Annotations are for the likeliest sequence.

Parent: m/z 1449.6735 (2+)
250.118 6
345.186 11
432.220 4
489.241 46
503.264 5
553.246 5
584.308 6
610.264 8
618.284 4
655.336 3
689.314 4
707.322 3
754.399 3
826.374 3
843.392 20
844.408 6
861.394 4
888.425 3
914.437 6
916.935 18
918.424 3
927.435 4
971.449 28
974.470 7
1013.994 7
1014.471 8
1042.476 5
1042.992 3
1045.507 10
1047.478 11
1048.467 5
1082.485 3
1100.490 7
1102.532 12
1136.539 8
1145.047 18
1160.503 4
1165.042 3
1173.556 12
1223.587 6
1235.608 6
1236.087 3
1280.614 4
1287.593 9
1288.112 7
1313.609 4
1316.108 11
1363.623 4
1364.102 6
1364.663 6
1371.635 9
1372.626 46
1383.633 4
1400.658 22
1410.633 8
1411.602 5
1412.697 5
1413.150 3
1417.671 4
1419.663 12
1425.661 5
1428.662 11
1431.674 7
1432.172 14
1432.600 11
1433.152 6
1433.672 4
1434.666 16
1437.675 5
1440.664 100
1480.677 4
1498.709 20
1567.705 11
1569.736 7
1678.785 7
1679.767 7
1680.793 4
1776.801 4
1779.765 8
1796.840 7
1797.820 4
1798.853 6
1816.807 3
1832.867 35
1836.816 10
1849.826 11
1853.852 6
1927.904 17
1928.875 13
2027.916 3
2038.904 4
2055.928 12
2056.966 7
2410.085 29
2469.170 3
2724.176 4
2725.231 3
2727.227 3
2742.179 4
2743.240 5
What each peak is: y3 at 345.186, y4 at 432.220, y5 at 489.241, y6 at 618.284, y7 at 689.314, y9 at 843.392, y10 at 914.437, y11 at 971.449, y12 at 1100.490, y14 at 1313.609, y15 at 1400.658, y19 at 1796.840, y20 at 1853.852, y20++ at 927.435, y25++ at 1145.047, y26++ at 1173.556, y28++ at 1287.593, y29++ at 1316.108, y30++ at 1372.626, b6 at 553.246, b7 at 610.264, b8 at 707.322, b10 at 861.394, b11 at 974.470, b12 at 1045.507, b13 at 1102.532, b17 at 1498.709, b20 at 1798.853, b21 at 1927.904, b23 at 2055.928, b27 at 2410.085, y9-NH3 at 826.374, y12-H2O at 1082.485, y15-NH3 at 1383.633, y19-NH3 at 1779.765, y20-NH3 at 1836.816, y20-H2O++ at 918.424, y25-NH3++ at 1136.539, y26-NH3++ at 1165.042, y30-NH3 at 2727.227, y30-H2O++ at 1363.623, y30-NH3++ at 1364.102, b3-H2O at 250.118, b17-H2O at 1480.677, b18-H2O at 1567.705, b23-NH3 at 2038.904, p-H2O++ at 1440.664
Peptide candidates: {"GPP[Oxidation]GPMGPPGLAGPP[Oxidation]GESGREGAPGAEGSP[Oxidation]GR": "leaning"}
Observed mass: 2897.332 Da

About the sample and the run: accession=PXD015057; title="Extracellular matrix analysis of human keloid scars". Material from Homo sapiens was analysed. Conditions of this sample: material: dermis (de-epithelialized skin); extract: 4 M guanidine hydrochloride (integral ECM fraction). The protease here was trypsin. The instrument in this experiment was Q Exactive.